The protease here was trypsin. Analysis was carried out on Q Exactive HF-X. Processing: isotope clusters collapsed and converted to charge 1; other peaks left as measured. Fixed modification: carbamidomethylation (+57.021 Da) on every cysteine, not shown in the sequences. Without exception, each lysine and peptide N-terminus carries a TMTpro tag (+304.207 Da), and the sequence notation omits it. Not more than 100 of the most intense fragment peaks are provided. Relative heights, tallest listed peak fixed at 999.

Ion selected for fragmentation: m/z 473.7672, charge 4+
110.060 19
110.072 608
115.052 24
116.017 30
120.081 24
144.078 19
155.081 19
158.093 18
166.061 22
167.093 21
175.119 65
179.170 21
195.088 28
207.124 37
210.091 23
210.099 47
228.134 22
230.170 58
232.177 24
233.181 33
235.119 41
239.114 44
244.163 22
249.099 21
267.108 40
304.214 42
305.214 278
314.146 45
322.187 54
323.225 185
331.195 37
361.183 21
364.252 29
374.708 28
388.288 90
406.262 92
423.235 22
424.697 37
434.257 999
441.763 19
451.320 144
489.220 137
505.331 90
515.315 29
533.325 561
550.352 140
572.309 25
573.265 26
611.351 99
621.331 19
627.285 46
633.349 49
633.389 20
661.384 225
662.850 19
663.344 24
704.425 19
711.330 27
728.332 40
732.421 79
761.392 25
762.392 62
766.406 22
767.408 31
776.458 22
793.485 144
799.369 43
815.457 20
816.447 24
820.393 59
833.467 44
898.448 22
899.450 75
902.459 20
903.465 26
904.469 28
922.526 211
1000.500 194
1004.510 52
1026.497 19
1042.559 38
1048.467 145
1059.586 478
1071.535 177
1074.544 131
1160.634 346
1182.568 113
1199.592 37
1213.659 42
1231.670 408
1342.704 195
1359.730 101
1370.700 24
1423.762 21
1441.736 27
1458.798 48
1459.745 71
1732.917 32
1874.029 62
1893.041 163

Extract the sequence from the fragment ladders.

The precursor, m/z 473.7672 with charge state 4+, has neutral mass 1891.040 Da.

y ions in order from the C-terminus, measured from water plus a proton (19.018):
y1 451.320: +432.302 = K(+304.21)
y? 793.485: +342.165 = tentatively R + W, order unknown
y? 922.526: +129.041 = E
y? 1059.586: +137.060 = H
y? 1160.634: +101.048 = T
y? 1231.670: +71.036 = A
y? 1359.730: +128.060 = Q
y? 1458.798: +99.068 = V
From the last y ion to the intact peptide (MH+): 433.25 = E with the terminal +304.21

b ladder (N-terminus first), start = proton (1.007):
b1 434.257: +433.250 = E with the terminal +304.21
b2 533.325: +99.068 = V
b3 661.384: +128.059 = Q
b4 732.421: +71.037 = A
b5 833.467: +101.046 = T
b? 1441.736: +608.269 = an open gap
Remaining mass between the last b ion and MH+ - H2O: 432.30 = K(+304.21)

Putting the steps together: EVQATHE[342.165]K. This is not a full sequence.

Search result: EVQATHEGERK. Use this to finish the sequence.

342.165: GER, 342.165 by calculation
Total: 1891.041 Da calculated, 1891.040 Da from the precursor.

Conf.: 99%
What each peak is: 110.07 -> immonium H | 228.13 -> int. VQ | 239.11 -> int. TH | 249.10 -> int. HE-H2O | 267.11 -> int. HE | 304.21 -> y2 2+ | 305.21 -> whole tag | 406.26 -> a1 | 434.26 -> b1 | 451.32 -> y1 | 505.33 -> a2 | 515.32 -> b2-H2O | 533.33 -> b2 | 572.31 -> y7-NH3 2+ | 633.39 -> a3 | 661.38 -> b3 | 704.43 -> a4 | 732.42 -> b4 | 776.46 -> y4-NH3 | 793.49 -> y4 | 815.46 -> b5-H2O | 816.45 -> b5-NH3 | 833.47 -> b5 | 922.53 -> y5 | 1042.56 -> y6-NH3 | 1059.59 -> y6 | 1160.63 -> y7 | 1213.66 -> y8-H2O | 1231.67 -> y8 | 1342.70 -> y9-NH3 | 1359.73 -> y9 | 1441.74 -> b10 | 1458.80 -> y10